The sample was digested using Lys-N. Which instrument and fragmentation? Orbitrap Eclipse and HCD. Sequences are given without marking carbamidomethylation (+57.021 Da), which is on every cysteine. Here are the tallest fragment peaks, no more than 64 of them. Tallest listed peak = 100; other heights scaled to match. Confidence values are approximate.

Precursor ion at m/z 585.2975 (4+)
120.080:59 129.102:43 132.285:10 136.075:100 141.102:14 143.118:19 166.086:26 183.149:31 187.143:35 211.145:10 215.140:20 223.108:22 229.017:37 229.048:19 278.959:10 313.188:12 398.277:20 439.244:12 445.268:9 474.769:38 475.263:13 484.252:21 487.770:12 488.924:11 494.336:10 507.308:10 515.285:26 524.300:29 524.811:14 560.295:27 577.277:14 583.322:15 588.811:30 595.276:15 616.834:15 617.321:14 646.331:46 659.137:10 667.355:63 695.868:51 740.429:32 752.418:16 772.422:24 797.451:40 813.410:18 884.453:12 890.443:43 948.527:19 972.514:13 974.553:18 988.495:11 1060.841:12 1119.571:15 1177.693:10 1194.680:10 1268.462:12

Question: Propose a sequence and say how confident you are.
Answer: KHQILEQAVEDYAETVHQLS - very strong, 99%

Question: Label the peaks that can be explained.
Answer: immonium Y (136.075), b11++ (646.331), b8++ (474.769), b10++ (588.811), b9++ (524.300), y4 (484.252), b8 (948.527), y7 (813.410), y5 (583.322), b7++ (439.244), y8 (884.453), b4 (507.308)